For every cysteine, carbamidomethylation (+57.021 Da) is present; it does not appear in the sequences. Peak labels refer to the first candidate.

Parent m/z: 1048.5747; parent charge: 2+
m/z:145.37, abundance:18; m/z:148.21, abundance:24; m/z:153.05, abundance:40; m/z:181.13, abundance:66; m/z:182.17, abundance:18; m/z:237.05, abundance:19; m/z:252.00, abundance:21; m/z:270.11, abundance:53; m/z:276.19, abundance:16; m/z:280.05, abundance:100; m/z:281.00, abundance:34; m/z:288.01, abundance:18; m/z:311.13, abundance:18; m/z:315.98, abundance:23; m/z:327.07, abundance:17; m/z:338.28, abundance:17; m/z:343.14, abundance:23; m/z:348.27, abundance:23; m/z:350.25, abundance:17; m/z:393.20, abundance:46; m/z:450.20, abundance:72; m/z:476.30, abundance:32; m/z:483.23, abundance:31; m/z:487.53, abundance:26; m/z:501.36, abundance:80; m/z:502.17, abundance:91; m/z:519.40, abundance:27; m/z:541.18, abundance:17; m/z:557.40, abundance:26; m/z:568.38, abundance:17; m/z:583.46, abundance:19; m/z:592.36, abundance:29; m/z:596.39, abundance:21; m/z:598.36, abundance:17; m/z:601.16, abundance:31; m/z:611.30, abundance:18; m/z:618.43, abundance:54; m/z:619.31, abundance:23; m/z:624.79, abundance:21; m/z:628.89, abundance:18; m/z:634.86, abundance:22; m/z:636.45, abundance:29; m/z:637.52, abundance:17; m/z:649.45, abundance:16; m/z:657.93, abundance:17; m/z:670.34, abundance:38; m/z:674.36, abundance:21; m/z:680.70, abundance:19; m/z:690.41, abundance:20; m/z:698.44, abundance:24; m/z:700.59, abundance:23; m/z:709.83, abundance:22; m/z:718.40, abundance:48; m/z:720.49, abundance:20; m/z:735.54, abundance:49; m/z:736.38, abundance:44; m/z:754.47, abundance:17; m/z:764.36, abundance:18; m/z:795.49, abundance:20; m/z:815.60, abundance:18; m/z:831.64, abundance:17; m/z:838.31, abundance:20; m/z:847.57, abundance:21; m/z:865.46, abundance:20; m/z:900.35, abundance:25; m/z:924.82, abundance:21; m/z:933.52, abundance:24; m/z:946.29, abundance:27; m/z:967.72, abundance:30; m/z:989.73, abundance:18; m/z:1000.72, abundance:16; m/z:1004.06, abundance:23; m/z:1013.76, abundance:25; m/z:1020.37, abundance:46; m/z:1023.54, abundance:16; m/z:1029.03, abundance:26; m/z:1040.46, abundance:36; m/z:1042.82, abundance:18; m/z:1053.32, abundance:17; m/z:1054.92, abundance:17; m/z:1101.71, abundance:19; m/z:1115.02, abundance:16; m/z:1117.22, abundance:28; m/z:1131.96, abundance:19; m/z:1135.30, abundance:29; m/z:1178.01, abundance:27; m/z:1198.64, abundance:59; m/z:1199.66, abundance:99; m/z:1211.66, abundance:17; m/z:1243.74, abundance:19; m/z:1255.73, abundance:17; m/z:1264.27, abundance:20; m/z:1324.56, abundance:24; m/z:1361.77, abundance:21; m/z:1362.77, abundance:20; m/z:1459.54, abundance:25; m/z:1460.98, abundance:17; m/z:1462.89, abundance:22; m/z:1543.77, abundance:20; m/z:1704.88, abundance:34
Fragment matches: {"501.36": "y5", "1101.71": "y11", "1198.64": "y12", "1361.77": "y13", "1460.98": "y14", "181.13": "b1", "280.05": "b2", "393.20": "b3", "450.20": "b4", "636.45": "b6", "735.54": "b7", "598.36": "y6-H2O", "519.40": "b5-H2O", "618.43": "b6-H2O", "1462.89": "b14-H2O", "153.05": "a1", "252.00": "a2", "1040.46": "prec-NH3++", "619.31": "b6-H2O isotope", "1362.77": "y13 isotope"}
Ranking:
* (+43.01)-HVIGSVVYPATVLTDPGTVK (fairly high)
Chemical formula: C95H154N24O29 | Theoretical neutral mass: 2095.1314 Da | Precursor error: +1.7 ppm | Bonds covered: 9 of 19 | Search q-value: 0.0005 | Protein match: 2-dehydropantoate 2-reductase (panE, A0A1S1P5D4)

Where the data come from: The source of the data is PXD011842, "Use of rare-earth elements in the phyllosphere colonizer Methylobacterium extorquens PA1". organism=Methylorubrum extorquens PA1. Recorded for this sample: strain: PA1; material: bacterial cells. Protease: trypsin. The measurements used Orbitrap Fusion as the mass spectrometer and HCD for fragmentation. MS2 resolution: low (0.5 m/z tolerance).